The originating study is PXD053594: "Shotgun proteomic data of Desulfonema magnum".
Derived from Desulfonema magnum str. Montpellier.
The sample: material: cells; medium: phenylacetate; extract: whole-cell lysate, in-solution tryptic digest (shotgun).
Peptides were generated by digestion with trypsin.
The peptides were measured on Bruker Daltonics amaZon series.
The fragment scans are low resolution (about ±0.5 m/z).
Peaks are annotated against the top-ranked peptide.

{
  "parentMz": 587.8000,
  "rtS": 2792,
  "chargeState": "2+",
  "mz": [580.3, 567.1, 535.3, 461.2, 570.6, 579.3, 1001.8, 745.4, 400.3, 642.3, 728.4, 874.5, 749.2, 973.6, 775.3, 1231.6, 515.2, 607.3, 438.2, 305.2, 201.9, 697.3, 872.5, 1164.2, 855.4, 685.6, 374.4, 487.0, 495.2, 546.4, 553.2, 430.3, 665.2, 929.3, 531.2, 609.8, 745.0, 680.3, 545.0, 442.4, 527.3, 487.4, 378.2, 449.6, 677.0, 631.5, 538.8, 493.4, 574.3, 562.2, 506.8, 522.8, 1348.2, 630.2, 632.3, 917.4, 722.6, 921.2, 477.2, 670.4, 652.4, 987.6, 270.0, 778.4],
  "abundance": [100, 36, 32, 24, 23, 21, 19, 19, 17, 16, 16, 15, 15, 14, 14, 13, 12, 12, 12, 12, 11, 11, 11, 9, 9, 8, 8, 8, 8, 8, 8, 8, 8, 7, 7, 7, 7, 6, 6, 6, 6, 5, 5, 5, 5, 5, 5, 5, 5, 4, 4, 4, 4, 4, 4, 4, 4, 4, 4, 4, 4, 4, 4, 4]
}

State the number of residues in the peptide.
It contains 11 residues.

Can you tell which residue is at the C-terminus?
The residue is lysine (K).

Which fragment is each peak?
374.4 (y3), 461.2 (y4), 574.3 (y5), 631.5 (y6), 745.4 (y7), 874.5 (y8), 438.2 (y8 2+), 973.6 (y9), 487.4 (y9 2+), 430.3 (b4), 728.4 (y7-NH3), 535.3 (y10-H2O 2+), 527.3 (b5-NH3), 697.3 (b7-NH3)

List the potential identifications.
SNVENGISNIK (prob. 99%)